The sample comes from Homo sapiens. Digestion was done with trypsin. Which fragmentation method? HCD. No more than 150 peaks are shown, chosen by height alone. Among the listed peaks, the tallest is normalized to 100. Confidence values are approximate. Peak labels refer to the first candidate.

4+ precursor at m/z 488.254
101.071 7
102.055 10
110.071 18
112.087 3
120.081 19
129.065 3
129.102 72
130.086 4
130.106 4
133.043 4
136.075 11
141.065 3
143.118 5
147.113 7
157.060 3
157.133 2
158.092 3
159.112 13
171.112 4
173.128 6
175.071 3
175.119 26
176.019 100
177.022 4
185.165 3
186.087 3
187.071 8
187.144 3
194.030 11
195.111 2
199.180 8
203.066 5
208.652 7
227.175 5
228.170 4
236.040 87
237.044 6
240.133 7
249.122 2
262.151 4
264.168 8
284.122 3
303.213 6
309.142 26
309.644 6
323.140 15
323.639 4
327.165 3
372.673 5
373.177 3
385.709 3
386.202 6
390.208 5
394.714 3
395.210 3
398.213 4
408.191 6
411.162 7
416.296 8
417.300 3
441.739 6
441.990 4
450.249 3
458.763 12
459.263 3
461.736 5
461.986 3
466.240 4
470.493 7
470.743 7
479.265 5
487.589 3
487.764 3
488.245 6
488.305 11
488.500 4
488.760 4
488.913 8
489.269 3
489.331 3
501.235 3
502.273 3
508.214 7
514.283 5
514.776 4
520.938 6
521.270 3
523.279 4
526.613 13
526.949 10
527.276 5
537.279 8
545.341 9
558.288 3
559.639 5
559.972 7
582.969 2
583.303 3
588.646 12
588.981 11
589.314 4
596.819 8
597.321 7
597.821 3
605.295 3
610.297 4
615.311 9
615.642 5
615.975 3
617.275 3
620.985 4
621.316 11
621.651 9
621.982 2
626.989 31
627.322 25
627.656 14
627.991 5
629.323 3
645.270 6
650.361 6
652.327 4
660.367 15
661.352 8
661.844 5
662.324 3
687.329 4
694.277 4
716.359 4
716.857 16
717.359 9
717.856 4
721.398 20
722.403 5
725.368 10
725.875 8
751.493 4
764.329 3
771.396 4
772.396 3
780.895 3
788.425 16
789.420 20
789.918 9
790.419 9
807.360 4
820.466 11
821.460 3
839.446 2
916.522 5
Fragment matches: 175.119 -> y1 +R, 303.213 -> y2 +K, 416.296 -> y3 +L, 208.652 -> y3++, 545.341 -> y4 +E, 660.367 -> y5 +D, 788.425 -> y6 +Q, 394.714 -> y6++, 916.522 -> y7 +K, 458.763 -> y7++, 523.279 -> y8++ +E, 596.819 -> y9++ +F, 398.213 -> y9+++, 725.368 -> y11++ +QE, 789.420 -> y12++ +K, 526.613 -> y12+++, 559.639 -> y13+++ +V, 588.646 -> y14+++ +S, 441.739 -> y14++++, 626.989 -> y15+++ +N[Deamidated], 470.493 -> y15++++, 187.071 -> b2 +AN[Deamidated], 629.323 -> b6, 158.092 -> y1-NH3, 264.168 -> y4-H2O++, 771.396 -> y6-NH3, 385.709 -> y6-H2O++, 386.202 -> y6-NH3++, 450.249 -> y7-NH3++, 514.283 -> y8-H2O++, 514.776 -> y8-NH3++, 652.327 -> y10-H2O++, 716.359 -> y11-H2O++, 716.857 -> y11-NH3++, 780.895 -> y12-NH3++, 101.071 -> immonium Q, 102.055 -> immonium E, 112.087 -> immonium R-NH3, 120.081 -> immonium F, 417.300 -> y3 13C, 441.990 -> y14++++ 13C, 459.263 -> y7++ 13C, 470.743 -> y15++++ 13C, 526.949 -> y12+++ 13C, 559.972 -> y13+++ 13C, 588.981 -> y14+++ 13C, 589.314 -> y14+++ 13C2, 597.321 -> y9++ 13C, 597.821 -> y9++ 13C2, 627.322 -> y15+++ 13C, 627.656 -> y15+++ 13C2, 627.991 -> y15+++ 13C3, 717.359 -> y11-NH3++ 13C, 717.856 -> y11-NH3++ 13C2, 725.875 -> y11++ 13C, 772.396 -> y6-NH3 13C, 789.918 -> y12++ 13C, 790.419 -> y12++ 13C2
Matches:
* AN[Deamidated]SVKQEFEKQDELKR, probability 99%
Modified residues: deamidation on N2 | Chemical formula: C83H136N24O30 | Protein's organism: Homo sapiens